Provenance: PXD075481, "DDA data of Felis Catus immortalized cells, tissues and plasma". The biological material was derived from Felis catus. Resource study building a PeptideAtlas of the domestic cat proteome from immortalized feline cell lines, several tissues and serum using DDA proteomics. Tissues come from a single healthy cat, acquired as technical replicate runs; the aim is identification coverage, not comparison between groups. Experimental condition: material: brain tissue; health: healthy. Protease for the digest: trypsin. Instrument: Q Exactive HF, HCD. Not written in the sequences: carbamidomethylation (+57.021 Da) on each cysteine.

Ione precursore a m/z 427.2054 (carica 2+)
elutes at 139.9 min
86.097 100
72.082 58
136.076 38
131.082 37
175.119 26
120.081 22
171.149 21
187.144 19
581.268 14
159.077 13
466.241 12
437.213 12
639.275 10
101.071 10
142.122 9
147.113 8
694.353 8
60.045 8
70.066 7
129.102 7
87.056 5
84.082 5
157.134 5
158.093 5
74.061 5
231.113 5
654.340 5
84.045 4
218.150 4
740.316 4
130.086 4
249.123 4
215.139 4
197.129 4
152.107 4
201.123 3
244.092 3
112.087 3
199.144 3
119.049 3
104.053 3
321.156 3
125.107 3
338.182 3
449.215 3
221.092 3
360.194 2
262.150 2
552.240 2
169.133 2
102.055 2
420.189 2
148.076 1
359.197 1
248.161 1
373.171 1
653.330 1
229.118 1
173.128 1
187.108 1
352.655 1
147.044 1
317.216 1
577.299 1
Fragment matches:
86.097,imm(L/I)
175.119,y1
120.081,imm(F)
187.144,a2
437.213,y3
639.275,y5
60.045,imm(S)
158.093,y1-17
74.061,imm(T)
740.316,y6
215.139,b2
197.129,b2-18
112.087,imm(R-17)
552.240,y4
420.189,y3-17
Suggested sequence: LTSDFDR
P(correct): 98%
Also possible: nothing close
Modifications: none; Formula: C36H56N10O14; Theoretical neutral mass: 852.3977 Da; Share of listed intensity explained: 40%; Bonds covered: 5 of 6; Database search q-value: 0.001; Protein's organism: Felis catus; Observed mass: 852.396 Da; Order not shown by the fragments: F5-D6